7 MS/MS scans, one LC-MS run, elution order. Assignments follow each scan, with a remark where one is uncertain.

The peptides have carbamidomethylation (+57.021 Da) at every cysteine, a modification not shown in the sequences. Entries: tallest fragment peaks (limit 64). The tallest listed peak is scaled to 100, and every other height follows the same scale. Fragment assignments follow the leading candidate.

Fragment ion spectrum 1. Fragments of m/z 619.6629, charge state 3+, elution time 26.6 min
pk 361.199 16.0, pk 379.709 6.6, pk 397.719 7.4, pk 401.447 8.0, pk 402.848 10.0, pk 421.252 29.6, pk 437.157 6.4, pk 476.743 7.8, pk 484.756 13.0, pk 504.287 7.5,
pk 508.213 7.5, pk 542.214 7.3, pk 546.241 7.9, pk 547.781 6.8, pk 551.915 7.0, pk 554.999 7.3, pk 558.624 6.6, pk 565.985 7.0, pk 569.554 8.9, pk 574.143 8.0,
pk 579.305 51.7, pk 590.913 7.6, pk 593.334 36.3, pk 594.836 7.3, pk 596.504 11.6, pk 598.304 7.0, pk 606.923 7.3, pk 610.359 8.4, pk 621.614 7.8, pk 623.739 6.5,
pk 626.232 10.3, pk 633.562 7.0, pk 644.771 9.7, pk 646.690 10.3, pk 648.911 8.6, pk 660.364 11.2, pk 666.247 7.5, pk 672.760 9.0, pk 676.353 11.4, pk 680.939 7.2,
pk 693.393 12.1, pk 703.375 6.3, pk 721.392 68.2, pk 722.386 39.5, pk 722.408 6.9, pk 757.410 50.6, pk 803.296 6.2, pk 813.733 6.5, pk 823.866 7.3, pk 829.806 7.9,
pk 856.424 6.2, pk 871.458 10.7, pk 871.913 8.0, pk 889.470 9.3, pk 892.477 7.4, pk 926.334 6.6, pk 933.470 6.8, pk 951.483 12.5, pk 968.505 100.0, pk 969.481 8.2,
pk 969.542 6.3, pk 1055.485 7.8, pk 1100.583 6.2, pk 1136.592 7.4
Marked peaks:
y5	660.364
y6 +P	757.410
y7 +N	871.458
y8 +P	968.505
y8^2	484.756
y10 +PA	1136.592
b4	421.252
b6 +TA	593.334
b7 +Q	721.392
b7^2	361.199
b9 +PA	889.470
b11 +PN	1100.583
y8-NH3	951.483
b5-H2O	504.287
b7-H2O	703.375
a7	693.393
Matches:
1) LAHVTAQPAPNPEDLKR: 90%
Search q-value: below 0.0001; Observed mass: 1855.967 Da; Termini: one end was not made by the enzyme

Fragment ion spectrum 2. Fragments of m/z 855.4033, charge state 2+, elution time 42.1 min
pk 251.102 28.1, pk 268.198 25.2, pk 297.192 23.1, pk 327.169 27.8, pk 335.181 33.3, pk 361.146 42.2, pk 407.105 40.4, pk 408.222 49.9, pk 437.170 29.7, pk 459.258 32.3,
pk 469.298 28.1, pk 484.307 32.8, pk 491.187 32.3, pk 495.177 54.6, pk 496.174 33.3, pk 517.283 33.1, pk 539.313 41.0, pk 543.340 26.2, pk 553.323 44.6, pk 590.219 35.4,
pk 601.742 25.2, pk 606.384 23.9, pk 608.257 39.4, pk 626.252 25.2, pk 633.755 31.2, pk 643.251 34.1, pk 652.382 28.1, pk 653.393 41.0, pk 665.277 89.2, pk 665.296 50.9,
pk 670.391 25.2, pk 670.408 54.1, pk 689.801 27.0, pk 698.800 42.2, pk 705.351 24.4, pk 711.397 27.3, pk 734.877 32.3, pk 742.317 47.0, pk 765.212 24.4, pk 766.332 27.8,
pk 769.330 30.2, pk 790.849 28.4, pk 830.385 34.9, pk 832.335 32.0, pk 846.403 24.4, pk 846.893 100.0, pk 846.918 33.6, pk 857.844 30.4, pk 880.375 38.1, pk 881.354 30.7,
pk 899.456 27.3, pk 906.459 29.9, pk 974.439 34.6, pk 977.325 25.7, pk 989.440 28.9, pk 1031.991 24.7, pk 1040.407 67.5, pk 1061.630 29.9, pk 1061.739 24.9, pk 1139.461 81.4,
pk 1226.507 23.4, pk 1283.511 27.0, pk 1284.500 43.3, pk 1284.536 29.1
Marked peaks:
y3 +CCR	495.177
y4 +L	608.257
y5 +G	665.277
y6 +T	766.332
y7 +N	880.375
y8 +C	1040.407
y9 +V	1139.461
y10 +S	1226.507
y11 +G	1283.511
y12^2 +L	698.800
y13^2 +S	742.317
b5	484.307
b7 +SV	670.408
y11-NH3^2	633.755
y12-H2O^2	689.801
b6-H2O	553.323
p-H2O^2	846.403
p-NH3^2	846.893
Matches:
1) ILSLGSVCNTGLCCR: 99%
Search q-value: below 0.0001; Observed mass: 1708.792 Da; Termini: one end was not made by the enzyme

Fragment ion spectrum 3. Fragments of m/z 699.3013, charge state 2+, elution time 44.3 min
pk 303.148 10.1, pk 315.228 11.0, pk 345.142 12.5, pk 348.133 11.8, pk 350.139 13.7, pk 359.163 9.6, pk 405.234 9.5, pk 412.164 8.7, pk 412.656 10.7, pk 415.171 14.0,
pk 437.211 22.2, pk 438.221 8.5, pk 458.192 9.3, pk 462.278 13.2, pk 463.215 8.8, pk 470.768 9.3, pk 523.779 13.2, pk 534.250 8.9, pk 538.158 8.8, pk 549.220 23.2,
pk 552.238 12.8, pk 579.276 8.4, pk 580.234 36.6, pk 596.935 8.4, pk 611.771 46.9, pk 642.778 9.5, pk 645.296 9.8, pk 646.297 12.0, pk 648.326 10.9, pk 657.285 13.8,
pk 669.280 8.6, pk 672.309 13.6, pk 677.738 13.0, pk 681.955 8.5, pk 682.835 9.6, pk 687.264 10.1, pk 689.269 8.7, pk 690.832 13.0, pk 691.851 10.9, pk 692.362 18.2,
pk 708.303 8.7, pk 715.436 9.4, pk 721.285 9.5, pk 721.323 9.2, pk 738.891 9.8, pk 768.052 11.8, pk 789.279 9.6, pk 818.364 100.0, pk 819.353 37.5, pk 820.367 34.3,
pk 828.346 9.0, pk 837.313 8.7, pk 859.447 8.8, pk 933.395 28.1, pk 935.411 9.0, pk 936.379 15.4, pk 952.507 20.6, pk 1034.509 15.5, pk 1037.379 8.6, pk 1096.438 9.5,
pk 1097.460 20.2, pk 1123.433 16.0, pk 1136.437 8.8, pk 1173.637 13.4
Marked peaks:
y6	721.323
y7 +P	818.364
y8 +D	933.395
y9 +Y	1096.438
b5	580.234
b7 +PC	837.313
b8 +V	936.379
y8-H2O^2	458.192
a5	552.238
Matches:
1) PGFYDPCVGEEK: 80%
Observed mass: 1396.588 Da

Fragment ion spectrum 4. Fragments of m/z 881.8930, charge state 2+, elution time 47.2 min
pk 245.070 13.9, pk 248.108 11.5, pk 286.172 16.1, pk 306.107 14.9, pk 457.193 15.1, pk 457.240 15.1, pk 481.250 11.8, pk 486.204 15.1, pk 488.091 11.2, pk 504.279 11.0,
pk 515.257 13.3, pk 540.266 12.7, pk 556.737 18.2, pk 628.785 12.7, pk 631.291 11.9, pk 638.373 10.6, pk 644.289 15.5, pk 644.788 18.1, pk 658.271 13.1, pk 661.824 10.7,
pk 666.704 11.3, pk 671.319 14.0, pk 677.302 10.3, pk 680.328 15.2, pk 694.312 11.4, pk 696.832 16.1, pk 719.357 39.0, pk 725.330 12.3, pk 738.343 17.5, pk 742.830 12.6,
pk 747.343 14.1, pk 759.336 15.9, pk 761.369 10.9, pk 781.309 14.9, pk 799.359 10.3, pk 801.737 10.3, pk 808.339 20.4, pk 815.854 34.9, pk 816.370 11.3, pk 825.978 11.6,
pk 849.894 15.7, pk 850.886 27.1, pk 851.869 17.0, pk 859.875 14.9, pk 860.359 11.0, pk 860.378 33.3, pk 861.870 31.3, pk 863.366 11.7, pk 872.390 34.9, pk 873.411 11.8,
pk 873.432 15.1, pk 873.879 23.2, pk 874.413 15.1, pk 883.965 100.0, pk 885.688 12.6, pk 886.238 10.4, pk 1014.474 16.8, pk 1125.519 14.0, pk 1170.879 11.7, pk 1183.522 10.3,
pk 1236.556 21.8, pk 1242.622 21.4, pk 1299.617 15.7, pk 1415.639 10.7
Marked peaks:
y6	719.357
y9 +GHT	1014.474
y11 +N[Deamidated]L	1242.622
y12 +G	1299.617
b3 +SM[Oxidation]A	306.107
b13^2	644.788
b14^2 +V	694.312
b16^2 +DE	816.370
b15-H2O^2	742.830
p-CH4SO^2	849.894
Matches:
1) SM[Oxidation]AASGN[Deamidated]LGHTPFVDEL: 65%
Observed mass: 1761.771 Da

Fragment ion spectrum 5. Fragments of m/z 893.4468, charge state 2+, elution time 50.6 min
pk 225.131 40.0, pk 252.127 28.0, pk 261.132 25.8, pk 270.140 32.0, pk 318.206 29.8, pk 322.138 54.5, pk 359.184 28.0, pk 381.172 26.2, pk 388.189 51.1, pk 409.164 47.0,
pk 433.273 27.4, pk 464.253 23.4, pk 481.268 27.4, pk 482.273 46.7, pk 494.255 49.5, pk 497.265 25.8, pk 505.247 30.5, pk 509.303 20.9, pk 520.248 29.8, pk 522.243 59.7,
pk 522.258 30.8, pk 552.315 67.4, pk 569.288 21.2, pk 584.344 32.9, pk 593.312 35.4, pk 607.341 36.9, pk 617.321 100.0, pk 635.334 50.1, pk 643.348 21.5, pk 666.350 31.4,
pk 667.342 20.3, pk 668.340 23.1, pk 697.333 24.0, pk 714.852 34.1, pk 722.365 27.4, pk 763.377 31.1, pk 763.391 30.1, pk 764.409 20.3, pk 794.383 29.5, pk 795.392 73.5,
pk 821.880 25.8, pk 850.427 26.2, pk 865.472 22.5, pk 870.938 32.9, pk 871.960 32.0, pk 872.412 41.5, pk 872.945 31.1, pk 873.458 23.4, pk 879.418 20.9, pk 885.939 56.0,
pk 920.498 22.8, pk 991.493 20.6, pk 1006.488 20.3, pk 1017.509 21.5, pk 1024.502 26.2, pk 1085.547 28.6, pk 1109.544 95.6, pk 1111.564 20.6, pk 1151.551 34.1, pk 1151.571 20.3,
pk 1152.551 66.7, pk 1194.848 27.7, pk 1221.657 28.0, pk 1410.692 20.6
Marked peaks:
y2 +K[Carbamyl]K	318.206
y3 +Y	481.268
y4 +A	552.315
y5 +N	666.350
y6 +E	795.392
y9 +QDI	1151.571
b4	359.184
b5 +Y	522.258
b6 +L	635.334
b7 +Q	763.391
b9 +DI	991.493
y3-NH3	464.253
y8-NH3	1006.488
y11-NH3	1410.692
b3-H2O	270.140
b6-H2O	617.321
a5	494.255
a6	607.341
int SAY	322.138
int NAYK[Carbamyl]	520.248
Matches:
1) ISSAYLQDIENAYK[Carbamyl]K: 75%
2) ISSAYLQDIENAYKK[Carbamyl]: 15%
Observed mass: 1784.879 Da

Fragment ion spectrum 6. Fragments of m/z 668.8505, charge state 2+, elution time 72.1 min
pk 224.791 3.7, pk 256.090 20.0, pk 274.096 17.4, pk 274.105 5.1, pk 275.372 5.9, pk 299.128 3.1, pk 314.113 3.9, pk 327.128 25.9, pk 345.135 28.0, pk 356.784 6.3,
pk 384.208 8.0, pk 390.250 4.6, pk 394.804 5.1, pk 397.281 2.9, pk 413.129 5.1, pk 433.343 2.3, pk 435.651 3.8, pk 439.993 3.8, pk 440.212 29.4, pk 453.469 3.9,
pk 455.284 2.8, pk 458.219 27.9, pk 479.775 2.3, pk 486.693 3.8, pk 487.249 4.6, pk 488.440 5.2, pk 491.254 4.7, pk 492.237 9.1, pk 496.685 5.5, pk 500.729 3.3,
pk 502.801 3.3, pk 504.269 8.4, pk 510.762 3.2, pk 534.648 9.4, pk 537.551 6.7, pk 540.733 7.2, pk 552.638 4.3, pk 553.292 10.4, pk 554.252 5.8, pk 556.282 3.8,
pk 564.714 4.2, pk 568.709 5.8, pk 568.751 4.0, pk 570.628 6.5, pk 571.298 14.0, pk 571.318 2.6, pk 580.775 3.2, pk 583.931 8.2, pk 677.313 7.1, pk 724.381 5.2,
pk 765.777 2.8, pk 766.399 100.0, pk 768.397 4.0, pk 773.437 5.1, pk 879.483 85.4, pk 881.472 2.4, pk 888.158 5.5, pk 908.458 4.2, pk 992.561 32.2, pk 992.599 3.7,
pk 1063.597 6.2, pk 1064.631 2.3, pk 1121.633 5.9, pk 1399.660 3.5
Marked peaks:
y7	766.399
y8 +L	879.483
y9 +L	992.561
b3 +DQT	345.135
b4 +L	458.219
b5 +L	571.298
b3-H2O	327.128
b4-H2O	440.212
b5-H2O	553.292
Matches:
1) DQTLLQAEPPKP: 70%
Observed mass: 1335.686 Da

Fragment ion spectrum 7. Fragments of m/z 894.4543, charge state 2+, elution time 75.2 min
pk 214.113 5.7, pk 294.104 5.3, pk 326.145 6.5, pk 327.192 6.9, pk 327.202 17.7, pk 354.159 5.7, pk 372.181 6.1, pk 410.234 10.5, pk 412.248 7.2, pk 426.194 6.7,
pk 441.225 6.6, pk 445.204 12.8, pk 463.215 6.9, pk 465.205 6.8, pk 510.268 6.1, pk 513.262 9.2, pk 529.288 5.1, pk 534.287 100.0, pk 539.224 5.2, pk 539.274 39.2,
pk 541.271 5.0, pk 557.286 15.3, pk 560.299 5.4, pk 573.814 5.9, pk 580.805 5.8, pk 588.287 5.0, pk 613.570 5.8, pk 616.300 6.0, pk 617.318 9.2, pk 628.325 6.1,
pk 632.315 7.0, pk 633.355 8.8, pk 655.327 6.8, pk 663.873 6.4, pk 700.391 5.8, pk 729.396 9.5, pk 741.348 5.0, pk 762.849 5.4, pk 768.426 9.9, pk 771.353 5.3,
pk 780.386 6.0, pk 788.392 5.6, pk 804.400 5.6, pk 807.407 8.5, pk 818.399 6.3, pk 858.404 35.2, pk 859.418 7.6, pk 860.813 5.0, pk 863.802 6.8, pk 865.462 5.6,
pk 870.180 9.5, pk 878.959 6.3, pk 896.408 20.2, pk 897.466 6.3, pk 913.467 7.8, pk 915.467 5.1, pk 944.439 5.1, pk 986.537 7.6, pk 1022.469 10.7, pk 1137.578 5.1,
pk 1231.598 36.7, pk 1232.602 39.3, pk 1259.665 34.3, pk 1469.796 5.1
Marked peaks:
y5	632.315
y7 +PE	858.404
y10 +PIY	1231.598
y10^2	616.300
b2 +NV	214.113
b3 +I	327.202
b5 +TE	557.286
b4-H2O	410.234
b5-H2O	539.274
b8-NH3	913.467
a5	529.288
int ITEP	441.225
y10 iso1	1232.602
Matches:
1) NVITEPIYPEVVHMF: 75%
Observed mass: 1786.894 Da

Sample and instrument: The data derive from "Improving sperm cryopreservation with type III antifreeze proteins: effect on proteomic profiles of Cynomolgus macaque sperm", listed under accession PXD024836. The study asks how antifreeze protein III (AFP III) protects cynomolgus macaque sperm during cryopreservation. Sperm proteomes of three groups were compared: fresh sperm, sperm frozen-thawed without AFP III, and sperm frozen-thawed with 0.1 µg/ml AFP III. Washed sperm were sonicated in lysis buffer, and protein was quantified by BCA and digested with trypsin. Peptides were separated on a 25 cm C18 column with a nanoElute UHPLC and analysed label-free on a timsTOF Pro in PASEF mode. The sample: organism: Macaca fascicularis; material: sperm. Protease: trypsin. The peptides were measured on timsTOF Pro.